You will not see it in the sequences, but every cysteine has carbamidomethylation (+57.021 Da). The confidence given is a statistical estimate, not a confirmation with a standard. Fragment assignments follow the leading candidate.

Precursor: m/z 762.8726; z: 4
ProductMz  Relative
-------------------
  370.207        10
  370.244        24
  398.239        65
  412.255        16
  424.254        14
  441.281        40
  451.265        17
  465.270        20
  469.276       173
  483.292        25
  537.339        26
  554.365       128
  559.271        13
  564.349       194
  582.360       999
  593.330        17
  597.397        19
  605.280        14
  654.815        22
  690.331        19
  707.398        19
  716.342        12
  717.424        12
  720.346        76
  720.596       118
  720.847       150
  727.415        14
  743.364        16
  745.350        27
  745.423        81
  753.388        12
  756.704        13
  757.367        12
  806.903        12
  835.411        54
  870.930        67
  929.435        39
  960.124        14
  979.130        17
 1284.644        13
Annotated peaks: 757.37 (y13^2+), 806.90 (y14^2+), 835.41 (y15^2+), 870.93 (y16^2+), 960.12 (y26^3+), 720.35 (y26^4+), 979.13 (y27^3+), 605.28 (b11^2+), 654.82 (b12^2+), 690.33 (b13^2+), 720.60 (y26^4+ isotope), 720.85 (y26^4+ 2nd isotope)
Possible peptides:
1) LGPFETHPSQDVAGVESPIFSDRKGNTY, 90%
Modified residues: none; Calculated mass: 3047.4625 Da; Precursor mass error: -0.4 ppm; Residues whose order the peaks leave open: P3-D11, E16-Y28

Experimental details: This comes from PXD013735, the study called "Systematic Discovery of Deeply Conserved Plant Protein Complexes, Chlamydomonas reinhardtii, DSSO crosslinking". Taxonomy: Chlamydomonas reinhardtii. Experimental condition: run type: fraction series; strain: UTEX 90; material: whole-cell native extract; treatment: DSSO crosslinking (0.5 mM, 1 hour); extract: size exclusion chromatography fraction of native extract; fraction: SEC fraction 10. Digestion was done with chymotrypsin. Setup: Orbitrap Fusion Lumos, CID.